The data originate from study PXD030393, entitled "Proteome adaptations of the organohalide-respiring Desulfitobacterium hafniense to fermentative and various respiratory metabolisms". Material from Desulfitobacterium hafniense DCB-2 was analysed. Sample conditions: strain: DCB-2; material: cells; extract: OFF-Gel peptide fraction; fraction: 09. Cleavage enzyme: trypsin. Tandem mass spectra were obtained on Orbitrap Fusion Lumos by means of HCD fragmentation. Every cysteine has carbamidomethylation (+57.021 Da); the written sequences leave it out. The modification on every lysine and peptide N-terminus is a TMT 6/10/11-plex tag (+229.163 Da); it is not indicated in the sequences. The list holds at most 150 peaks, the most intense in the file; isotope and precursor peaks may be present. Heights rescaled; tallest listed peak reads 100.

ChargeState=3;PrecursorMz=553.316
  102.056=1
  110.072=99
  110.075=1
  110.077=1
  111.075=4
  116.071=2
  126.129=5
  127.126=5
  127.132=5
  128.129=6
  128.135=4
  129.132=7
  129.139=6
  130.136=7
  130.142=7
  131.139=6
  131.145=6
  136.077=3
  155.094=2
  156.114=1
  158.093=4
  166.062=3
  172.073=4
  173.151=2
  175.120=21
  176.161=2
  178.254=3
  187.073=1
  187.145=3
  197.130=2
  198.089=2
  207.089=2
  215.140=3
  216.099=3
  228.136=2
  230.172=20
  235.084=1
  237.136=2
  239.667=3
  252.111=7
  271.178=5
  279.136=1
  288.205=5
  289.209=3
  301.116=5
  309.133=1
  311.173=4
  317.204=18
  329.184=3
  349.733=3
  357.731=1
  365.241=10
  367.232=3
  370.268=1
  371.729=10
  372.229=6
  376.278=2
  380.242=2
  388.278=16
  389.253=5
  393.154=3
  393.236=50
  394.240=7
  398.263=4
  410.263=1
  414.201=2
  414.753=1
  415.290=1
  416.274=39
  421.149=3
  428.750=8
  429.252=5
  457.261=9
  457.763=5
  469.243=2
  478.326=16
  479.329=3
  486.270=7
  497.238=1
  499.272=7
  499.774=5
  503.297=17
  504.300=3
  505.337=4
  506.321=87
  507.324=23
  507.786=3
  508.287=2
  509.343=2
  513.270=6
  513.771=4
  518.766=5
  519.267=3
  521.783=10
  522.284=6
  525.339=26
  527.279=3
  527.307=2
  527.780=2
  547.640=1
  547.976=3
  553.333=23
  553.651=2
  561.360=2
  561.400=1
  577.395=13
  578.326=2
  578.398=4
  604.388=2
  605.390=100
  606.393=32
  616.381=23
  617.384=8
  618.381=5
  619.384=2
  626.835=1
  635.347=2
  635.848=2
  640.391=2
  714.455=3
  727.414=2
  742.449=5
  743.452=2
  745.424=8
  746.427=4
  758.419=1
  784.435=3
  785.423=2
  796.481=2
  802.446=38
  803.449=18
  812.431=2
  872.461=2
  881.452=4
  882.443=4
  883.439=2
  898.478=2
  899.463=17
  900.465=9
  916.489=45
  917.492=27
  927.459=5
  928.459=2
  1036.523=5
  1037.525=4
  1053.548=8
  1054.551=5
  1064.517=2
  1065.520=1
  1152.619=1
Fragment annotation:
m/z 175.120: y1 +R
m/z 288.205: y2 +I
m/z 389.253: y3 +T
m/z 503.297: y4 +N
m/z 616.381: y5 +I
m/z 745.424: y6 +E
m/z 802.446: y7 +G
m/z 916.489: y8 +N
m/z 1053.548: y9 +H
m/z 527.279: y9(2+)
m/z 1152.619: y10 +V
m/z 393.236: b1 +Y
m/z 506.321: b2 +I
m/z 605.390: b3 +V
m/z 742.449: b4 +H
m/z 371.729: b4(2+)
m/z 428.750: b5(2+) +N
m/z 457.261: b6(2+) +G
m/z 521.783: b7(2+) +E
m/z 578.326: b8(2+) +I
m/z 635.347: b9(2+) +N
m/z 158.093: y1-17
m/z 271.178: y2-17
m/z 486.270: y4-17
m/z 727.414: y6-18
m/z 784.435: y7-18
m/z 785.423: y7-17
m/z 898.478: y8-18
m/z 899.463: y8-17
m/z 1036.523: y9-17
m/z 518.766: y9-17(2+)
m/z 513.270: b7-17(2+)
m/z 626.835: b9-17(2+)
m/z 365.241: a1
m/z 478.326: a2
m/z 577.395: a3
m/z 714.455: a4
m/z 547.640: parent-17(3+)
m/z 172.073: internal NG
m/z 187.073: internal GE
m/z 187.145: internal TI-28
m/z 197.130: internal TI-18
m/z 198.089: internal NT-18
m/z 215.140: internal TI
m/z 216.099: internal NT
m/z 228.136: internal IN
m/z 237.136: internal VH
m/z 252.111: internal HN
m/z 301.116: internal NGE
m/z 309.133: internal HNG
m/z 311.173: internal INT-18
m/z 329.184: internal INT
m/z 414.201: internal NGEI
m/z 102.056: immonium E
m/z 110.072: immonium H
m/z 136.077: immonium Y
m/z 230.172: cleaved tag
m/z 126.129: tag reporter
m/z 127.126: tag reporter
m/z 127.132: tag reporter
m/z 128.129: tag reporter
m/z 128.135: tag reporter
m/z 129.132: tag reporter
m/z 129.139: tag reporter
m/z 130.136: tag reporter
m/z 130.142: tag reporter
m/z 131.139: tag reporter
m/z 131.145: tag reporter
m/z 111.075: immonium H+i
m/z 372.229: b4(2+)+i
m/z 394.240: b1+i
m/z 429.252: b5(2+)+i
m/z 457.763: b6(2+)+i
m/z 479.329: a2+i
m/z 504.300: y4+i
m/z 507.324: b2+i
m/z 513.771: b7-17(2+)+i
m/z 519.267: y9-17(2+)+i
m/z 522.284: b7(2+)+i
m/z 527.780: y9(2+)+i
m/z 578.398: a3+i
m/z 606.393: b3+i
m/z 617.384: y5+i
m/z 635.848: b9(2+)+i
m/z 743.452: b4+i
m/z 746.427: y6+i
m/z 803.449: y7+i
m/z 900.465: y8-17+i
m/z 917.492: y8+i
m/z 1037.525: y9-17+i
m/z 1054.551: y9+i
Possible peptides: {"YIVHNGEINTIR": 0.99}
PTMs: only the fixed ones
Molecular formula: C71[13C]4H121N20[15N]O21
Cleavages seen: 11 of 11
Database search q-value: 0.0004
Protein: Glutamate synthase (Ferredoxin) (Dhaf_0946, B8FYC2)
Protein positions: 252-263
Taxon: Desulfitobacterium hafniense
Measured neutral mass: 1656.926 Da